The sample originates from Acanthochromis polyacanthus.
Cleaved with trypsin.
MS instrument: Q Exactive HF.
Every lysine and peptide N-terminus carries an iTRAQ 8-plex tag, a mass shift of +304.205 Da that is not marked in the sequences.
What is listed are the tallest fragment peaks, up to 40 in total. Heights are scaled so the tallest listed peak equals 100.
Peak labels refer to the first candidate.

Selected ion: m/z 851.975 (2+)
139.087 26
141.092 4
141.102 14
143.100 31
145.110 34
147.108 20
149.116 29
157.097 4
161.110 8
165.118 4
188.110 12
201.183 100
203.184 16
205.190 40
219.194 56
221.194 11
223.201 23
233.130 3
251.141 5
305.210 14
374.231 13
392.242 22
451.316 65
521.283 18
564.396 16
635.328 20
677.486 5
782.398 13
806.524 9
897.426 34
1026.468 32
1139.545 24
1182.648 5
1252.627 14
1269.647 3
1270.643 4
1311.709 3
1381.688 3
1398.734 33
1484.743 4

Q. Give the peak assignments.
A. 451.316 = y1+ +K; 564.396 = y2+ +L; 677.486 = y3+ +L; 806.524 = y4+ +E; 1182.648 = y7+ +NFD; 1311.709 = y8+ +E; 392.242 = b1+ +S; 521.283 = b2+ +E; 635.328 = b3+ +N; 782.398 = b4+ +F; 897.426 = b5+ +D; 1026.468 = b6+ +E; 1139.545 = b7+ +L; 1252.627 = b8+ +L; 305.210 = intact tag

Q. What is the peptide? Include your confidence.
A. SENFDELLK
Confidence: 99%